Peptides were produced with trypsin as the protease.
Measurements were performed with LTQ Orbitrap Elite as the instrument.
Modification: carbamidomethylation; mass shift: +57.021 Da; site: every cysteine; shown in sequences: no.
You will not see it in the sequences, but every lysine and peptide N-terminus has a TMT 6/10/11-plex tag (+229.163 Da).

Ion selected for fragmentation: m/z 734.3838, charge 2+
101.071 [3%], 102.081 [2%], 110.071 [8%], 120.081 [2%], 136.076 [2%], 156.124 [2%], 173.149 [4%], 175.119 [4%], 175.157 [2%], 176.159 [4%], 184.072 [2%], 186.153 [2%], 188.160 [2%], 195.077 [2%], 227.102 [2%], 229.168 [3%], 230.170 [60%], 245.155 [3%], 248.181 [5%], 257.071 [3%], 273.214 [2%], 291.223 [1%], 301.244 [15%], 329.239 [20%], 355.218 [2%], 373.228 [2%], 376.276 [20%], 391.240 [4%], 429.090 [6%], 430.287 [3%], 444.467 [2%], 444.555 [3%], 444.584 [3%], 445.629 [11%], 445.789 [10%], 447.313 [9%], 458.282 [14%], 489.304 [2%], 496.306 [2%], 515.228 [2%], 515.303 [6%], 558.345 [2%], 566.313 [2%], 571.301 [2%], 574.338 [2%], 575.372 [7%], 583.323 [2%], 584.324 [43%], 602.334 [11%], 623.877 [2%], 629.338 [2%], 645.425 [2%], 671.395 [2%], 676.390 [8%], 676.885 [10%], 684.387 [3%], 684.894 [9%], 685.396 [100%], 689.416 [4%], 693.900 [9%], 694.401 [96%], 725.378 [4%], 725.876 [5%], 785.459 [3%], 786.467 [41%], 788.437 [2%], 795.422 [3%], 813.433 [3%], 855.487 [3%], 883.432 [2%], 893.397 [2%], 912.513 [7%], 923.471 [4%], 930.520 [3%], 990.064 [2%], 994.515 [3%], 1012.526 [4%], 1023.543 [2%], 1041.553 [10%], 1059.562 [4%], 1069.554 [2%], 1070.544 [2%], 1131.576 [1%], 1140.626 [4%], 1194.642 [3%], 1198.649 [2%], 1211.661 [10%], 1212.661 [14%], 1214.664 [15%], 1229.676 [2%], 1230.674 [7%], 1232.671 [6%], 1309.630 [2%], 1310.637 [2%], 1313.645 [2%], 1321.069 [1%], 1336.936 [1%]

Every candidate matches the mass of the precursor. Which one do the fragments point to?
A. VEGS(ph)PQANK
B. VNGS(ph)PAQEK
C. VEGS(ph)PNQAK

Candidate C: VEGS(ph)PNQAK. Match counts for b and y ions: 6 for A, 2 for B and 9 for C.

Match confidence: near certain, 99%
Fragment annotation:
ion	m/z
Imm-Q	101.071
intact tag	230.170
a1	301.244
b1	329.239
y1	376.276
a2	430.287
y2	447.313
b2	458.282
b3	515.303
y3-17	558.345
y3	575.372
b4-98	584.324
p-98^2+	685.396
y4	689.416
p-18^2+	725.378
p-17^2+	725.876
y5	786.467
b6-98	795.422
y6-98	855.487
b6	893.397
y7-98	912.513
b7-98	923.471
b8-98	994.515
y8-98	1041.553